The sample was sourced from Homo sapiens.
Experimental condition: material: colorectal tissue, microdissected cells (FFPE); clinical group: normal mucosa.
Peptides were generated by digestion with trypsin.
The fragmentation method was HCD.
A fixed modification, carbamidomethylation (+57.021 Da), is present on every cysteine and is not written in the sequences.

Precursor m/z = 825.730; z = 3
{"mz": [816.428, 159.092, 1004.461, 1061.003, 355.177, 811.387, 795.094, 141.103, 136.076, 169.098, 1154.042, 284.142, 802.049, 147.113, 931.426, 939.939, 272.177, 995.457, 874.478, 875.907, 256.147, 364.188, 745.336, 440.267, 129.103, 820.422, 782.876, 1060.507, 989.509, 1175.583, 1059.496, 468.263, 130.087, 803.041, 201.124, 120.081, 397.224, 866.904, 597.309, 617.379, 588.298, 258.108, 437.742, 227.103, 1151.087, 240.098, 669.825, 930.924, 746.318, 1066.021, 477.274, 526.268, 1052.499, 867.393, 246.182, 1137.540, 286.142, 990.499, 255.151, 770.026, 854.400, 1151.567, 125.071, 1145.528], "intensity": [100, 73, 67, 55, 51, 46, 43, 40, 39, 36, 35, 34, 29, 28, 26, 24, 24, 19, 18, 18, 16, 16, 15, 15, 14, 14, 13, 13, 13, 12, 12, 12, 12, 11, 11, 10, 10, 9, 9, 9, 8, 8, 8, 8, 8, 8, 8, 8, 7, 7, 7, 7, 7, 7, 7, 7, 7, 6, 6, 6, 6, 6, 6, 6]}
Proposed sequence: APWIEQEGPEYWDQETRNVK
How sure: near certain, 99%
Monoisotopic mass: 2474.1503 Da; Explained intensity: 72%; Backbone bonds with an ion: 15 of 19; Organism: Homo sapiens; Measured neutral mass: 2474.168 Da; Stretches of unproven order: P9-E10, Q14-E15, T16-N18
Marked peaks:
y1: 147.113
y2: 246.182
y5: 617.379
y7: 874.478
y7++: 437.742
y8: 989.509
y9: 1175.583
y9++: 588.298
y10++: 669.825
y12++: 782.876
y13++: 811.387
y14++: 875.907
y15++: 939.939
y16++: 1004.461
y17++: 1061.003
y18++: 1154.042
y19+++: 802.049
b2: 169.098
b3: 355.177
b4: 468.263
b5: 597.309
b7: 854.400
y1-H2O: 129.103
y1-NH3: 130.087
y14-H2O++: 866.904
y14-NH3++: 867.393
y15-H2O++: 930.924
y15-NH3++: 931.426
y16-H2O++: 995.457
y17-NH3++: 1052.499
y18-NH3++: 1145.528
a2: 141.103
a4: 440.267
int. PE: 227.103
int. EQ-H2O: 240.098
int. PW-CO: 256.147
int. EQ: 258.108
int. PW: 284.142
int. PWI: 397.224
int. PWIE: 526.268
immonium Y: 136.076
immonium W: 159.092